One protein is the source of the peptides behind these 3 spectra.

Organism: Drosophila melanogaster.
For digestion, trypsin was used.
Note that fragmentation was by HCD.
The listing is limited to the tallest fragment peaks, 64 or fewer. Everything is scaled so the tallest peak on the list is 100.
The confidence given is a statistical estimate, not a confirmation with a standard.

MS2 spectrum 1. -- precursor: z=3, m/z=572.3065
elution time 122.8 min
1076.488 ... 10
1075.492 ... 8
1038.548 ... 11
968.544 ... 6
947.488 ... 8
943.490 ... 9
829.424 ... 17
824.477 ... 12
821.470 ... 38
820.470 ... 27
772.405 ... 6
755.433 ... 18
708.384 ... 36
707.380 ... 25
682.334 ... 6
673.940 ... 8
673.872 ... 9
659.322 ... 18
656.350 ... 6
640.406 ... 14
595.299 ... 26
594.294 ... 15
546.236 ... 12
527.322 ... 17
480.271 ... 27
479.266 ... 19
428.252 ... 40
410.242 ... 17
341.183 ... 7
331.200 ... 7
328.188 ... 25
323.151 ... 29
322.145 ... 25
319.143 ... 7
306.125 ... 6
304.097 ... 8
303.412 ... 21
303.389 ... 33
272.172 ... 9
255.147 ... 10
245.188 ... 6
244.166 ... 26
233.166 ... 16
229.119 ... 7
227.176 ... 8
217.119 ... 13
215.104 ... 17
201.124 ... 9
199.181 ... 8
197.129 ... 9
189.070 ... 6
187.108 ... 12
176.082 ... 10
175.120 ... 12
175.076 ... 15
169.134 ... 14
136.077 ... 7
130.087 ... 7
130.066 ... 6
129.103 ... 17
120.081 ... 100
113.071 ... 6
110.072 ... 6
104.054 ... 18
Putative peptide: KGMNDLLGMDLVPSPK
How sure: 90%
Fragment assignments:
104.054  imm M
129.103  y1-H2O
130.087  y1-NH3
244.166  y2
304.097  internal-GMD
328.188  internal-DLV
331.200  y3
410.242  y4-H2O
428.252  y4
527.322  y5
546.236  b5
640.406  y6
659.322  b6
755.433  y7
772.405  b7
829.424  b8
943.490  y9
1075.492  b10
1076.488  b10 iso1

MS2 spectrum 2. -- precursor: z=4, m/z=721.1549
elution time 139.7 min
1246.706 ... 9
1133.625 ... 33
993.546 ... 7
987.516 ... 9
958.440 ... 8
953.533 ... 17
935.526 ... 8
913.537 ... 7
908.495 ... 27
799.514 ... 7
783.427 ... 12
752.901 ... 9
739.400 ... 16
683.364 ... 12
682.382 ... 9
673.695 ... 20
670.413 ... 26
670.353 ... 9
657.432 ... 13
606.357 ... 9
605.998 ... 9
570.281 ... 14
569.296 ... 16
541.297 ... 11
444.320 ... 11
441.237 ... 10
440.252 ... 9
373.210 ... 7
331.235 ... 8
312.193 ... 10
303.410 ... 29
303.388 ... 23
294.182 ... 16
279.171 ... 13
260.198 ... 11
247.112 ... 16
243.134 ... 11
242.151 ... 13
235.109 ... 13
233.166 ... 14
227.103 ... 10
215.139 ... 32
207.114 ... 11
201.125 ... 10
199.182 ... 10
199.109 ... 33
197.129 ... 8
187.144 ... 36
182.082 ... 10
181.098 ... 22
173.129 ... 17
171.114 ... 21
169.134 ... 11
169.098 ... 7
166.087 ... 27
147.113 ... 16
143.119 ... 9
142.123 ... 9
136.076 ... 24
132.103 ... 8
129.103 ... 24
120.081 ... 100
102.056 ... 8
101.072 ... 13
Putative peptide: ITPTLQELGIPTIEELGYDKPELALK
How sure: 99%
Fragment assignments:
101.072  imm Q
102.056  imm E
129.103  y1-H2O
136.076  imm Y
147.113  y1
187.144  a2
197.129  b2-H2O
215.139  b2
260.198  y2
294.182  b3-H2O
312.193  b3
331.235  y3
440.252  internal-PTLQ
441.237  internal-PTIE
444.320  y4
569.296  internal-PTLQE
570.281  internal-PTIEE
605.998  y16^3
670.413  y6
682.382  internal-PTLQEL
683.364  internal-PTIEEL
752.901  y13^2
783.427  b7
908.495  y16^2
913.537  y8
935.526  b9-H2O
953.533  b9
993.546  y18^2
1133.625  y10
1246.706  y11

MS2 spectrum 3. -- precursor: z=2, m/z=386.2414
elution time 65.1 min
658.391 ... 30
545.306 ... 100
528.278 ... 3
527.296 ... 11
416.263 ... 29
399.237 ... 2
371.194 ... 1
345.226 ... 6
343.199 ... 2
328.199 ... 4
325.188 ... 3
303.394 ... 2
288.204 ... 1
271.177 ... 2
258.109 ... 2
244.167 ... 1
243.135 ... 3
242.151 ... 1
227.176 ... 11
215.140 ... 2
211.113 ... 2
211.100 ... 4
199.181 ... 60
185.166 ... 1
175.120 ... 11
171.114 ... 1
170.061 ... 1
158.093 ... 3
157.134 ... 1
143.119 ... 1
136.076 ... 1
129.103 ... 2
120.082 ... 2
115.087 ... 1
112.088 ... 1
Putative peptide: IIEAGLR
How sure: 99%
Fragment assignments:
112.088  imm R-NH3
143.119  internal-GL-CO
158.093  y1-NH3
171.114  internal-GL
175.120  y1
199.181  a2
215.140  internal-IE-CO
227.176  b2
242.151  internal-AGL
243.135  internal-IE
258.109  internal-EAG
271.177  y2-NH3
288.204  y2
328.199  y3-NH3
345.226  y3
371.194  internal-IEAG
399.237  y4-NH3
416.263  y4
527.296  y5-H2O
528.278  y5-NH3
545.306  y5
658.391  y6

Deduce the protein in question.
Cytochrome c oxidase subunit 5A, mitochondrial (COX5A, Q94514).

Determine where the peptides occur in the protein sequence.
KGMNDLLGMDLVPSPK (60-75), IIEAGLR (76-82), ITPTLQELGIPTIEELGYDKPELALK (119-144).

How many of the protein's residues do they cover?
49 out of 149 residues (33%).